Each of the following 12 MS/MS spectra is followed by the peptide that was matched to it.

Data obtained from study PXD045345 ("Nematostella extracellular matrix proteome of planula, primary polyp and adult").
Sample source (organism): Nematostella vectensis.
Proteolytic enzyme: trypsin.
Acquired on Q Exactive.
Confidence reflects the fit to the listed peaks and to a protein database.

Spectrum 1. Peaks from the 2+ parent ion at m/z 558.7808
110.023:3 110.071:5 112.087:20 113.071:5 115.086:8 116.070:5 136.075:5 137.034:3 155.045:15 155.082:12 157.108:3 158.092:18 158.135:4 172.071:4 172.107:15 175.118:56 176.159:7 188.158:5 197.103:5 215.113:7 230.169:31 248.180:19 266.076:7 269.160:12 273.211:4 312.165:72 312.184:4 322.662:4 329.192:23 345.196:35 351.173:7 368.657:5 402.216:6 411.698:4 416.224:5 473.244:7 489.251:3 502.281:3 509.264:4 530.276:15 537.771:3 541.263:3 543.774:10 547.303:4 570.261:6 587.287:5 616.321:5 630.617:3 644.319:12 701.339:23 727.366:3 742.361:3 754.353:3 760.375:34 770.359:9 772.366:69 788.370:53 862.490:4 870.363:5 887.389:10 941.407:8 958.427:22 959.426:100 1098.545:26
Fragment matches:
y1 +R	175.12
y3 +PG	329.19
y4 +S	416.22
y5 +G	473.24
y6 +N	587.29
y8 +GQ	772.37
b1 +(tmt)-D	345.20
b2 +G	402.22
b3 +Q	530.28
b4 +N	644.32
b5 +G	701.34
b6 +S	788.37
y1-18	157.11
y1-17	158.09
y2-17	215.11
y3-17	312.17
y6-17	570.26
y8-18	754.35
b6-18	770.36
a3	502.28
a4	616.32
a6	760.38
PG internal	155.08
NG internal	172.07
immonium R-17	112.09
tag ion	230.17
Sequence: (tmt)-DGQNGSPGR
Chance of being right: 99%
Precursor mass error: -4.6 ppm

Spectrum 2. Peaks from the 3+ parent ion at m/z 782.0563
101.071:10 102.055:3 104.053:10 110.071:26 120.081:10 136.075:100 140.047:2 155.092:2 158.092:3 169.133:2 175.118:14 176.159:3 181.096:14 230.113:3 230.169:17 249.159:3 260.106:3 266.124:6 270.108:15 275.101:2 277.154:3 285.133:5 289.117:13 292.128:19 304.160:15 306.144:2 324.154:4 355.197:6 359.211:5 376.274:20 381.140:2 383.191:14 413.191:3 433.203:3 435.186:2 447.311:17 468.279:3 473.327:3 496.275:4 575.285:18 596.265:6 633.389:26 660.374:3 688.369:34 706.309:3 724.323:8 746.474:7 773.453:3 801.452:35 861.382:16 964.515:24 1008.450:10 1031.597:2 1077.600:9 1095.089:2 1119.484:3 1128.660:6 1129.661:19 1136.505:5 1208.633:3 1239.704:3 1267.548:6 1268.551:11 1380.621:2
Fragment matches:
y1 +R	175.12
y2 +E	304.16
y3 +E	433.20
y4 +Y	596.27
y5 +Q	724.32
y6 +H	861.38
y7 +F	1008.45
y8 +Q	1136.51
y9 +M	1267.55
y10 +L	1380.62
b1 +(tmt)-E	359.21
b3 +SE	575.29
b4 +L	688.37
b5 +I	801.45
b6 +Y	964.52
b7 +L	1077.60
b8 +M	1208.63
y1-17	158.09
y5-18	706.31
y8-17	1119.48
a4	660.37
a5	773.45
IY-28 internal	249.16
MQ internal	260.11
HQ internal	266.12
IY internal	277.15
FH internal	285.13
QY internal	292.13
QFH internal	413.19
immonium Q	101.07
immonium E	102.06
immonium M	104.05
immonium H	110.07
immonium F	120.08
immonium Y	136.08
tag ion	230.17
Sequence: (tmt)-ESELIYLMQFHQYEER
Chance of being right: 99%
Precursor mass error: +2.7 ppm

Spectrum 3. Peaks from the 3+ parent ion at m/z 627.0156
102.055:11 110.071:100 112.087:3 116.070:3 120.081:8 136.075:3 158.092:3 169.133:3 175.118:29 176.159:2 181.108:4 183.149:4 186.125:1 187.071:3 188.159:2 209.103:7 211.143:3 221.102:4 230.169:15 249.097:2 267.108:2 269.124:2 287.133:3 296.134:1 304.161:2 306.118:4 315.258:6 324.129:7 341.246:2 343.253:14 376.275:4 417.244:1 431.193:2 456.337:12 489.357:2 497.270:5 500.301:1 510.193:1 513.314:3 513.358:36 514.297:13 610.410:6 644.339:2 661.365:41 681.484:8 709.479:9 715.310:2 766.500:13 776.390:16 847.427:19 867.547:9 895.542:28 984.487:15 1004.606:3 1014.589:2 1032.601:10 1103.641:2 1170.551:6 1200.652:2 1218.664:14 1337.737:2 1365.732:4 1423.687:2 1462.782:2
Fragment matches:
y1 +R	175.12
y2 +E	304.16
y3 +I	417.24
y4 +P	514.30
y5 +F	661.37
y6 +D	776.39
y7 +A	847.43
y8 +H	984.49
y10 +GE	1170.55
y13 +GPV	1423.69
b1 +(tmt)-L	343.25
b2 +L	456.34
b3 +G	513.36
b4 +P	610.41
b5 +V	709.48
b6 +G	766.50
b7 +E	895.54
b8 +H	1032.60
b9 +A	1103.64
b10 +D	1218.66
b11 +F	1365.73
b12 +P	1462.78
y1-17	158.09
y2-17	287.13
y4-17	497.27
y5-17	644.34
b8-18	1014.59
b10-18	1200.65
a1	315.26
a5	681.48
a7	867.55
a8	1004.61
a11	1337.74
HA-28 internal	181.11
PI-28 internal	183.15
GE internal	187.07
HA internal	209.10
PI internal	211.14
EH-18 internal	249.10
EH internal	267.11
GEH-18 internal	306.12
GEH internal	324.13
ADFP internal	431.19
immonium E	102.06
immonium H	110.07
immonium R-17	112.09
immonium F	120.08
tag ion	230.17
Sequence: (tmt)-LLGPVGEHADFPIER
Chance of being right: 99%
Precursor mass error: +2.5 ppm

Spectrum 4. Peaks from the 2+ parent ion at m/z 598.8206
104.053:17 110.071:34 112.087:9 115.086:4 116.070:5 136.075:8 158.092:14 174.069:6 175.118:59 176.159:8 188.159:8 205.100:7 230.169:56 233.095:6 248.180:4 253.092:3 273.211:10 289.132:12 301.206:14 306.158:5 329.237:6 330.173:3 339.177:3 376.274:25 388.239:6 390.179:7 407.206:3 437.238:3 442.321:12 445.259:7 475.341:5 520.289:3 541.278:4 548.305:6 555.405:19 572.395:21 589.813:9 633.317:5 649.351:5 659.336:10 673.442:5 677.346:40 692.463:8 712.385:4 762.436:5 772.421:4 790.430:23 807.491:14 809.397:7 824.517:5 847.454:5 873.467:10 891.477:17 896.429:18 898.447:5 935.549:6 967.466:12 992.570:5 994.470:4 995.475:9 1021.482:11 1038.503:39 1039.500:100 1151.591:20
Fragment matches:
y1 +R	175.12
y2 +M	306.16
y3 +T	407.21
y4 +L	520.29
y7 +GMT	809.40
y8 +S	896.43
b1 +(tmt)-A	301.21
b2 +S	388.24
b3 +G	445.26
b5 +MT	677.35
b6 +L	790.43
b7 +T	891.48
y1-17	158.09
y2-17	289.13
y3-17	390.18
b5-18	659.34
b6-18	772.42
b7-18	873.47
a1	273.21
a5	649.35
a6	762.44
p-18^2+	589.81
immonium M	104.05
immonium R-17	112.09
tag ion	230.17
Sequence: (tmt)-ASGMTLTMR
Chance of being right: 99%
Precursor mass error: +0.9 ppm

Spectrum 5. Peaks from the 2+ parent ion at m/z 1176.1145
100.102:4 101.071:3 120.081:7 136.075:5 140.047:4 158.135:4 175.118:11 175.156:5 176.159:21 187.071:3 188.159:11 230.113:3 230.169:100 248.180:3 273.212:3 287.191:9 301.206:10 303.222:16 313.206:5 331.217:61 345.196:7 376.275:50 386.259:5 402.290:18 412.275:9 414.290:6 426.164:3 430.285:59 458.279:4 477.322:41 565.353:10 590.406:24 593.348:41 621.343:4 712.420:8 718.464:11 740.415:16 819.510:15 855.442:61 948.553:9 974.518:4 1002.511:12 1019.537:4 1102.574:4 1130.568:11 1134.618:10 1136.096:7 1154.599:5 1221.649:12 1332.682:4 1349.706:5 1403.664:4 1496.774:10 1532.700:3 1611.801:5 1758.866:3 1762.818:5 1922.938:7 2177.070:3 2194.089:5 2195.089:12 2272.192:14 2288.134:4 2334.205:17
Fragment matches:
y1 +K(tmt)	376.28
y2 +T	477.32
y3 +L	590.41
y4 +Q	718.46
y5 +T	819.51
y6 +E	948.55
y8 +GE	1134.62
y9 +S	1221.65
y10 +Q	1349.71
y11 +F	1496.77
y12 +D	1611.80
y13 +F	1758.87
b1 +(tmt)-T	331.22
b2 +V	430.29
b3 +Y	593.35
b4 +F	740.42
b5 +D	855.44
b6 +F	1002.51
b7 +Q	1130.57
b10 +SGE	1403.66
b11 +E	1532.70
y10-17	1332.68
b2-18	412.28
a1	303.22
a2	402.29
a3	565.35
a4	712.42
a6	974.52
a7	1102.57
GE internal	187.07
TQ internal	230.11
YFD internal	426.16
immonium Q	101.07
immonium F	120.08
immonium Y	136.08
tag ion	230.17
Sequence: (tmt)-TVYFDFQSGEETQLTK(tmt)
Chance of being right: 99%
Precursor mass error: +2.0 ppm

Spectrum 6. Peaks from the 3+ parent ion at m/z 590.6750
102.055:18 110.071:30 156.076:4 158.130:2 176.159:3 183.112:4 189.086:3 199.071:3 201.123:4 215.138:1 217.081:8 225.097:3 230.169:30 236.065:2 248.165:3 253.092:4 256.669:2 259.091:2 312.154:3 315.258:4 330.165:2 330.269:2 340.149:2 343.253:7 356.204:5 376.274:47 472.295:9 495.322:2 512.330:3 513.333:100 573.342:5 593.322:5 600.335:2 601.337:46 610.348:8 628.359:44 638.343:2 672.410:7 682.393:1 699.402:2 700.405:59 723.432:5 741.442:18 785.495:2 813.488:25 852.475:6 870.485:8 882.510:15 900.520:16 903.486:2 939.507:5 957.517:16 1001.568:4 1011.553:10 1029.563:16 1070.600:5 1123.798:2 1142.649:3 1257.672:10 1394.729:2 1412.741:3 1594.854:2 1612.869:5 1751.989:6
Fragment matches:
y1 +K(tmt)	376.27
y2 +H	513.33
y3 +D	628.36
y4 +L	741.44
y5 +E	870.49
y6 +S	957.52
y7 +L	1070.60
b1 +(tmt)-I	343.25
b2 +E	472.30
b3 +E	601.34
b4 +V	700.41
b5 +L	813.49
b6 +S	900.52
b7 +E	1029.56
b8 +L	1142.65
b9 +D	1257.67
b10 +H	1394.73
y2-18	495.32
y3-18	610.35
y4-18	723.43
y5-18	852.48
y6-18	939.51
b4-18	682.39
b6-18	882.51
b7-18	1011.55
a1	315.26
a3	573.34
a4	672.41
a5	785.50
a7	1001.57
LS-18 internal	183.11
SE-28 internal	189.09
SE-18 internal	199.07
LS internal	201.12
SE internal	217.08
DH-28 internal	225.10
DH internal	253.09
EE internal	259.09
LSE-18 internal	312.15
LSE internal	330.17
immonium E	102.06
immonium H	110.07
tag ion	230.17
Sequence: (tmt)-IEEVLSELDHK(tmt)
Chance of being right: 99%
Precursor mass error: +3.1 ppm

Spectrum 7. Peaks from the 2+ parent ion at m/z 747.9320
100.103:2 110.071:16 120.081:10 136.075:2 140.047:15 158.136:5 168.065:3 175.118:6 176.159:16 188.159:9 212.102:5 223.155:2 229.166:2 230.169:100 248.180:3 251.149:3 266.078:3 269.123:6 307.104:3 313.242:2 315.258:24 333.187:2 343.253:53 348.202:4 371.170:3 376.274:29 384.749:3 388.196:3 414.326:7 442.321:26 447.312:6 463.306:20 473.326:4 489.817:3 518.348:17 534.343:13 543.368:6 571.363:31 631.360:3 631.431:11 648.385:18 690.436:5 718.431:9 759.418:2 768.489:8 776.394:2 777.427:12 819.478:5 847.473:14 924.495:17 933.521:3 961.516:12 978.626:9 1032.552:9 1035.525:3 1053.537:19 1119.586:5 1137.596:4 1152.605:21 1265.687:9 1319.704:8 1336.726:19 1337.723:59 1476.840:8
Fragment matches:
y1 +K(tmt)	376.27
y2 +S	463.31
y3 +A	534.34
y4 +N	648.39
y5 +E	777.43
y6 +F	924.50
y7 +E	1053.54
y8 +V	1152.61
b1 +(tmt)-L	343.25
b2 +V	442.32
b3 +E	571.36
b4 +F	718.43
b5 +E	847.47
b6 +N	961.52
b7 +A	1032.55
b8 +S	1119.59
y4-17	631.36
y5-18	759.42
y7-18	1035.53
a1	315.26
a2	414.33
a3	543.37
a4	690.44
a5	819.48
a6	933.52
immonium F	120.08
tag ion	230.17
Sequence: (tmt)-LVEFENASK(tmt)
Chance of being right: 99%
Precursor mass error: -0.1 ppm

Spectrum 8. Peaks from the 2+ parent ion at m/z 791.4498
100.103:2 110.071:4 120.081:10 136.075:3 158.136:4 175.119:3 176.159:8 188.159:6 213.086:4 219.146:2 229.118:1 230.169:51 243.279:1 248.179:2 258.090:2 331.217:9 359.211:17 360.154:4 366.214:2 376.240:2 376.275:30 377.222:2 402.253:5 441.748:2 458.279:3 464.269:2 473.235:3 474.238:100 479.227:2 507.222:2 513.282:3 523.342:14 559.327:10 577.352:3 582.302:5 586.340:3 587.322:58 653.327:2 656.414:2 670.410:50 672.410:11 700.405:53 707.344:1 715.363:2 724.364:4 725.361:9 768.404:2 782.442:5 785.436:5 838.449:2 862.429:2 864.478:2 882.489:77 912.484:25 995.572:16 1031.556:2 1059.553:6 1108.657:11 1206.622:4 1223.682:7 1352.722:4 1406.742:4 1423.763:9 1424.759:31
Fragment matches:
y1 +K(tmt)	376.28
y2 +F	523.34
y3 +F	670.41
y4 +D	785.44
y5 +P	882.49
y5^2+	441.75
y6 +L	995.57
y7 +I	1108.66
y8 +D	1223.68
b1 +(tmt)-E	359.21
b2 +D	474.24
b3 +I	587.32
b4 +L	700.41
b6 +PD	912.48
b7 +F	1059.55
b8 +F	1206.62
y4-17	768.40
y5-18	864.48
a1	331.22
a3	559.33
a4	672.41
a7	1031.56
p-18^2+	782.44
PD internal	213.09
DI internal	229.12
PDF internal	360.15
LPDF internal	473.24
PDFF internal	507.22
immonium F	120.08
tag ion	230.17
Sequence: (tmt)-EDILPDFFK(tmt)
Chance of being right: 99%
Precursor mass error: -0.3 ppm

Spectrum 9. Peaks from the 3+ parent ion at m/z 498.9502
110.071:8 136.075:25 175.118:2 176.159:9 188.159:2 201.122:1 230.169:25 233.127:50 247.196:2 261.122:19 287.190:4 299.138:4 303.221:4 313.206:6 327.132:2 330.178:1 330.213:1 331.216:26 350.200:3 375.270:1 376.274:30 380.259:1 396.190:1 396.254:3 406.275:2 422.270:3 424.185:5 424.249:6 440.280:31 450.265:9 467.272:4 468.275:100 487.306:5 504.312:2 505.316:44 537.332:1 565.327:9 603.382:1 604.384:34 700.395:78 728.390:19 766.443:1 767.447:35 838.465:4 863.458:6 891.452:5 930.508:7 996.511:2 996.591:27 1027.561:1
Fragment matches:
y1 +K(tmt)	376.27
y2 +E	505.32
y3 +V	604.38
y4 +Y	767.45
y5 +Y	930.51
y6 +P	1027.56
b1 +(tmt)-T	331.22
b2 +H	468.28
b3 +P	565.33
b4 +Y	728.39
b5 +Y	891.45
y2-18	487.31
b2-18	450.27
a1	303.22
a2	440.28
a3	537.33
a4	700.40
a5	863.46
PY-28 internal	233.13
PY internal	261.12
YY-28 internal	299.14
YY internal	327.13
PYY internal	424.19
immonium H	110.07
immonium Y	136.08
tag ion	230.17
Sequence: (tmt)-THPYYVEK(tmt)
Chance of being right: 99%
Precursor mass error: +0.2 ppm

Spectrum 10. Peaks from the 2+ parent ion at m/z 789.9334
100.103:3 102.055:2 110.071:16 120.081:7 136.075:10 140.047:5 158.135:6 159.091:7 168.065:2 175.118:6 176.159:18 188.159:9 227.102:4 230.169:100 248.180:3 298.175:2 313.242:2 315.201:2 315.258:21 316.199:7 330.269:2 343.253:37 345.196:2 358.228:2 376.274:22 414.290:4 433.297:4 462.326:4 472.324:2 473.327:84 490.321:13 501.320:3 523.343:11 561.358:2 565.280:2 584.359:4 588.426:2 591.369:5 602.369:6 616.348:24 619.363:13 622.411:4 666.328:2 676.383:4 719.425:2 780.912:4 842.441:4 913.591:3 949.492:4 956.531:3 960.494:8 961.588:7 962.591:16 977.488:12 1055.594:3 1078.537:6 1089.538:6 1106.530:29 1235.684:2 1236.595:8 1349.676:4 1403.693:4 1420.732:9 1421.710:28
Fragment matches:
y1 +K(tmt)	376.27
y2 +P	473.33
y3 +E	602.37
y6 +GDW	960.49
y7 +E	1089.54
y8 +F	1236.60
b1 +(tmt)-L	343.25
b2 +F	490.32
b3 +E	619.36
b4 +G	676.38
b6 +DW	977.49
b7 +E	1106.53
y3-18	584.36
a1	315.26
a2	462.33
a3	591.37
a6	949.49
a7	1078.54
EP internal	227.10
immonium E	102.06
immonium F	120.08
immonium W	159.09
tag ion	230.17
Sequence: (tmt)-LFEGDWEPK(tmt)
Chance of being right: 99%
Precursor mass error: +1.7 ppm

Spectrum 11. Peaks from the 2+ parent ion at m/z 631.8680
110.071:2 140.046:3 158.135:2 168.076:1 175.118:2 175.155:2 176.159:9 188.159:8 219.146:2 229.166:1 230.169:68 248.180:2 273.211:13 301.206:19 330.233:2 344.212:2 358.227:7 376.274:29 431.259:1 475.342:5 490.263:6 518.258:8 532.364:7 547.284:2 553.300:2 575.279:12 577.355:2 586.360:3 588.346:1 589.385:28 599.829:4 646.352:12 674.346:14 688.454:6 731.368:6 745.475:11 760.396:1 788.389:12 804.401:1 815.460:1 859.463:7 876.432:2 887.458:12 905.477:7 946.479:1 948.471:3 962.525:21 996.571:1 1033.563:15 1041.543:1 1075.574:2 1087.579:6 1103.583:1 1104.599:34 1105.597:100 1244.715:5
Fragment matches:
y1 +K(tmt)	376.27
y2 +V	475.34
y3 +G	532.36
y4 +G	589.39
y5 +V	688.45
y6 +G	745.48
y8 +GC(cam)	962.53
b1 +(tmt)-A	301.21
b2 +G	358.23
b3 +C(cam)	518.26
b4 +G	575.28
b5 +V	674.35
b6 +G	731.37
b7 +G	788.39
b8 +V	887.46
a1	273.21
a2	330.23
a3	490.26
a4	547.28
a5	646.35
a7	760.40
a8	859.46
tag ion	230.17
Sequence: (tmt)-AGC(cam)GVGGVK(tmt)
Chance of being right: 99%
Precursor mass error: -0.3 ppm

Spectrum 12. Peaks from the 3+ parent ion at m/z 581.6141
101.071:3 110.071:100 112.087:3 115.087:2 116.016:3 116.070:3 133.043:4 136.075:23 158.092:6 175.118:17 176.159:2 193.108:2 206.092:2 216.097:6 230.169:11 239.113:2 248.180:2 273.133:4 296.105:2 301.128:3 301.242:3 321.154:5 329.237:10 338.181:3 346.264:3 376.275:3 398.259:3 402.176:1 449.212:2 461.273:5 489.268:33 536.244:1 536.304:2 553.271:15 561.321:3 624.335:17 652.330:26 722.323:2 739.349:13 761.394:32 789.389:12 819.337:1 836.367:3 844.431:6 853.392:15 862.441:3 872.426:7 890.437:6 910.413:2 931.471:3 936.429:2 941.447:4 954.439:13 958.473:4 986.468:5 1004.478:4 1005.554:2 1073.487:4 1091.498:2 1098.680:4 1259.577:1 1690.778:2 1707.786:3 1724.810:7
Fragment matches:
y1 +R	175.12
y2 +Y	338.18
y4 +SQ	553.27
y5 +W	739.35
y6 +N	853.39
y7 +T	954.44
y8 +H	1091.50
b1 +(tmt)-V	329.24
b2 +C(cam)	489.27
b3 +Y	652.33
b4 +H	789.39
b5 +T	890.44
b6 +N	1004.48
y1-17	158.09
y2-17	321.15
y3-17	449.21
y4-17	536.24
y5-17	722.32
y6-17	836.37
y7-18	936.43
y8-18	1073.49
b5-18	872.43
b6-18	986.47
b8-18	1259.58
a1	301.24
a2	461.27
a3	624.34
a4	761.39
a5	862.44
TN internal	216.10
HT internal	239.11
YH-28 internal	273.13
YH internal	301.13
YHT internal	402.18
immonium Q	101.07
immonium H	110.07
immonium R-17	112.09
immonium C(cam)	133.04
immonium Y	136.08
tag ion	230.17
Sequence: (tmt)-VC(cam)YHTNWSQYR
Chance of being right: 99%
Precursor mass error: +0.4 ppm